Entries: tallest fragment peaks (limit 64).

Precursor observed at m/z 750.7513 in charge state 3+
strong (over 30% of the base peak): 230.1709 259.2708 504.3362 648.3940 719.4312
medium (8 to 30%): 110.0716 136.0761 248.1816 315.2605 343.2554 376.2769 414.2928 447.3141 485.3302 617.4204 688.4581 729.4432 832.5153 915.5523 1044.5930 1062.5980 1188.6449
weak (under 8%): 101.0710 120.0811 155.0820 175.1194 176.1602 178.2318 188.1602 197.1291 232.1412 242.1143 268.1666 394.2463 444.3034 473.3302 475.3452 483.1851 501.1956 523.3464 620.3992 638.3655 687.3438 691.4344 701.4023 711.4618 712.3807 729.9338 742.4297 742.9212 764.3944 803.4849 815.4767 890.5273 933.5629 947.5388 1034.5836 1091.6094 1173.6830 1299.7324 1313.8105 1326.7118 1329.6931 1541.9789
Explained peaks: 719.43 b5; 230.17 intact tag; 648.39 b4; 504.34 y3; 376.28 y1; 485.33 b3; 832.52 b6; 617.42 y4; 1188.64 y11; 915.55 b7-H2O; 688.46 y5; 136.08 Y immonium; 414.29 b2; 343.26 b1; 1044.59 b8-H2O; 1062.60 b8; 447.31 y2; 315.26 a1; 933.56 b7; 501.20 int(PGSGSD); 947.54 y8; 620.40 a4; 155.08 int(PG); 803.48 y6; 242.11 int(PGS); 691.43 a5
Best candidate: [TMT6plex]-IAAYALTEPGSGSDALGAK[TMT6plex] (firm, 99%)
Calculated monoisotopic mass: 2249.2309 Da; Share of listed intensity explained: 59%; Taxon: Bacillus subtilis; Neutral mass: 2249.232 Da

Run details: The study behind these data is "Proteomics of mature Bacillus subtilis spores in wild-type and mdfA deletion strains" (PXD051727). This sample is of Bacillus subtilis PY79 origin. Spores lysed in 8 M urea, reduced with TCEP, alkylated with chloroacetamide, digested with LysC and trypsin, C18 desalted, TMT10plex labelled, high-pH reversed-phase fractionated into 8 fractions; nano-UPLC C18 with Orbitrap Fusion Lumos HCD data-dependent acquisition. Sample details: strain: PY79; material: mature spores; extract: high pH reversed-phase peptide fraction; fraction: 4. The protein sample was treated with trypsin for digestion.